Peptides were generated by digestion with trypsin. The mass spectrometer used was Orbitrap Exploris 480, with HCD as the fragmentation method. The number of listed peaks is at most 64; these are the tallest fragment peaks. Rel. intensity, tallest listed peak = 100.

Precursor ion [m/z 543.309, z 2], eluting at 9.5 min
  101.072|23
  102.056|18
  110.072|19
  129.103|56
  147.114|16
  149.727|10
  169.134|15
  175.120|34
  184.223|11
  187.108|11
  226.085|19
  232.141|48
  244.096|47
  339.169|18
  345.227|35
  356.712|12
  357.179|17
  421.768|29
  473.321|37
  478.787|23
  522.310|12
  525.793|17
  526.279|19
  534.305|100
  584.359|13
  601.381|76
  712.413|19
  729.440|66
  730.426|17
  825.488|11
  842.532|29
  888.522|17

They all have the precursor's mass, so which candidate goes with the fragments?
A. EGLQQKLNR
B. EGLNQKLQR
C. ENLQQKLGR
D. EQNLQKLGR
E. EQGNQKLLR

C, peptide ENLQQKLGR.

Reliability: 0.99
Fragment annotation: immonium Q = 101.072; a1 = 102.056; y1 = 175.120; b2-H2O = 226.085; y2 = 232.141; b2 = 244.096; b3-H2O = 339.169; y3 = 345.227; y6-NH3++ = 356.712; b3 = 357.179; y7++ = 421.768; y4 = 473.321; y8++ = 478.787; precursor-H2O++ = 534.305; y5-NH3 = 584.359; y5 = 601.381; y6-NH3 = 712.413; y6 = 729.440; y7-NH3 = 825.488; y7 = 842.532